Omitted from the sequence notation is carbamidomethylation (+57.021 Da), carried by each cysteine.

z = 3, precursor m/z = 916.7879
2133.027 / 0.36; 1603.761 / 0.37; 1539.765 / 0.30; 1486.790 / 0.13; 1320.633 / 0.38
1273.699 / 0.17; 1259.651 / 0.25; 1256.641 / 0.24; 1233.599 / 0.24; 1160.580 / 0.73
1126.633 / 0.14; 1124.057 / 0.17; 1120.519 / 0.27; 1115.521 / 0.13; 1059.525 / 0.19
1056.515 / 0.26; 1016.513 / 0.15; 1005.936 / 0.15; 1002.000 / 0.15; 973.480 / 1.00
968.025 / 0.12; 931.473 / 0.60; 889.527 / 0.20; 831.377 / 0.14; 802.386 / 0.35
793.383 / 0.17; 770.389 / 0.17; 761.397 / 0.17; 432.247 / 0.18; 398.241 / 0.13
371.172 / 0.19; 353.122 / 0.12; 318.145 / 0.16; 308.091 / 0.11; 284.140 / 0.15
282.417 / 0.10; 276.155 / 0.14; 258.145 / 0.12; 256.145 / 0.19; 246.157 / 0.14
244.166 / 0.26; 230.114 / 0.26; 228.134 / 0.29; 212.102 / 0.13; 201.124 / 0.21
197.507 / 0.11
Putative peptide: TSFYGAGFNLGFVQVTQGTDIEATPK
Match probability: 90%
Modified residues: none
Molecular formula: C125H186N30O40
Precursor mass error: -0.9 ppm
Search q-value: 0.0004
Protein match: Transmembrane 9 superfamily member 1 (EMP70, P32802)
Protein's organism: Saccharomyces cerevisiae
Matched peaks:
1160.58 y11
931.47 y9
244.17 y2
1259.65 y12
1059.53 y10
318.15 b3-H2O
831.38 b8
1486.79 y14
398.24 y4-H2O
1115.52 b11

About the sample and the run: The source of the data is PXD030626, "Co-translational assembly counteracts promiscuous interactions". Sample from Saccharomyces cerevisiae. Sample details: material: affinity pull-down eluate. Proteins were subjected to digestion with trypsin. Analysis was carried out on Orbitrap Fusion Lumos. Fragment m/z values are singly charged equivalents where a charge could be assigned, and as recorded otherwise.